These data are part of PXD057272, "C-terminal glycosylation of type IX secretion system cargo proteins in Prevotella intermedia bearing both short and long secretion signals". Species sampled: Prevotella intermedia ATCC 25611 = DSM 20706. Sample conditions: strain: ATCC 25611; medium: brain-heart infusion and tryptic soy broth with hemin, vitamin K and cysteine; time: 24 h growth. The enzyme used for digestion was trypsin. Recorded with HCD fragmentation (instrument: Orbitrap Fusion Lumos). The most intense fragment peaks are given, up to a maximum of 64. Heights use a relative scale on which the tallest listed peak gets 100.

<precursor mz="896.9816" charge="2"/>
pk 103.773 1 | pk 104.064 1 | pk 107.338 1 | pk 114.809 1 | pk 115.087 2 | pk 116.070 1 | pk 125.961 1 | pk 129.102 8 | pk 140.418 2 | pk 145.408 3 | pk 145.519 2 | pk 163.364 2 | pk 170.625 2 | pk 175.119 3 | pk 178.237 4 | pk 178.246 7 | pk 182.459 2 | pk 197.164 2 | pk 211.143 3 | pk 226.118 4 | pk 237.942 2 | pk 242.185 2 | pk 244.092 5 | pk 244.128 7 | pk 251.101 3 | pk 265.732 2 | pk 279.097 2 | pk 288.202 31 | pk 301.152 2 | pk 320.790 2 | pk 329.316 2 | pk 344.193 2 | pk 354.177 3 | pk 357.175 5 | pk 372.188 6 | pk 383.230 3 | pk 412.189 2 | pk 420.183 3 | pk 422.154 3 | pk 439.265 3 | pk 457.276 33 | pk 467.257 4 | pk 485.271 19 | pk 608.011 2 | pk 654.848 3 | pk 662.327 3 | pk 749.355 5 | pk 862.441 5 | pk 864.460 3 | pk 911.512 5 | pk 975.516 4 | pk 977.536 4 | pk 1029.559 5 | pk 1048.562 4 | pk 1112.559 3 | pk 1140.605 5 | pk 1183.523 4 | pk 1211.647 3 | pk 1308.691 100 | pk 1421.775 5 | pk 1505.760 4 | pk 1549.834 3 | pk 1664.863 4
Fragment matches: y1 at 175.12, internal IP at 211.14, b2-H2O at 226.12, internal N[Deamidated]GA at 244.09, b2 at 244.13, internal YS at 251.10, y2 at 288.20, b3 at 301.15, a4 at 344.19, b4-H2O at 354.18, internal N[Deamidated]GAI at 357.18, b4 at 372.19, a5 at 457.28, b5-H2O at 467.26, b5 at 485.27, y11++ at 654.85, y8 at 977.54, y9 at 1140.61, y10 at 1211.65, y11 at 1308.69, y12 at 1421.78, b14 at 1505.76, y14 at 1549.83, y15 at 1664.86
Peptide matches:
  KN[Deamidated]GAIPAYSNLIFDLR (prob. 99%)
Elemental formula: C82H129N21O24
Monoisotopic mass: 1791.9519 Da
Backbone bonds with an ion: 10 of 15
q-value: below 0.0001